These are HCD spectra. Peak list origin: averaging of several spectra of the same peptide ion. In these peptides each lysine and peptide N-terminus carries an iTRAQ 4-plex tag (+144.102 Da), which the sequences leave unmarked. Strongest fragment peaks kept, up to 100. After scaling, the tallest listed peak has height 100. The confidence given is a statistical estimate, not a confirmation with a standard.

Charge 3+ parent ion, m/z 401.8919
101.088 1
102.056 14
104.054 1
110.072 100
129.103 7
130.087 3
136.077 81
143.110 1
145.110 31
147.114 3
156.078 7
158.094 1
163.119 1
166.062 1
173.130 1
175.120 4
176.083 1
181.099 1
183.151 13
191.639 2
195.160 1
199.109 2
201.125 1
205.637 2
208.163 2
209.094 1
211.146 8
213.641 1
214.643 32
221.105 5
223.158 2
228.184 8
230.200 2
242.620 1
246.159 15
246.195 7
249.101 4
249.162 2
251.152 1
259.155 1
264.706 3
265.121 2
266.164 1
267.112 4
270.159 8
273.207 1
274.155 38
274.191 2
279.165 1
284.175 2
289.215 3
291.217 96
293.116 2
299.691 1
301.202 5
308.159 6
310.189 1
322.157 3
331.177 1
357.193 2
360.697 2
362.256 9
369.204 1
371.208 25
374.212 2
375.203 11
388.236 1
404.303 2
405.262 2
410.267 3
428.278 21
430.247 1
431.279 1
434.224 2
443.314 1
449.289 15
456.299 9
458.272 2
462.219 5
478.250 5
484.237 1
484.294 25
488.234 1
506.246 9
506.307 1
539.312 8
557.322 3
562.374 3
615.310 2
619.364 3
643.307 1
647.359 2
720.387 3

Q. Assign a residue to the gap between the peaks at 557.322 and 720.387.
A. The gap is 163.065, which matches tyrosine (Y), residue mass 163.063.

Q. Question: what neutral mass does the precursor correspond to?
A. 1202.654 Da, where the mass equals 3 times (m/z − 1.00728).

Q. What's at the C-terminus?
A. That is lysine (K).

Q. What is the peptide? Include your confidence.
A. EPLYEHK
Match confidence: 0.99

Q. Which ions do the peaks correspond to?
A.
- immonium H, 110.072
- y1+, 291.217
- immonium Y, 136.077
- b1+, 274.155
- y2++, 214.643
- whole tag, 145.110
- b2+, 371.208
- b3+, 484.294
- y2+, 428.278
- a1+, 246.159
- immonium E, 102.056
- internal PL-CO, 183.151
- a3+, 456.299
- internal PL, 211.146
- y3-H2O+, 539.312
- y3-H2O++, 270.159
- internal EH-H2O, 249.101
- internal EH, 267.112
- y3+, 557.322
- y2-H2O+, 410.267
- a4+, 619.364
- y4+, 720.387
- internal PLY, 374.212
- b4+, 647.359
- internal YE, 293.116
- y4++, 360.697
- y1-NH3+, 274.191
- internal YE-CO, 265.121
- y3++, 279.165
- y1-H2O+, 273.207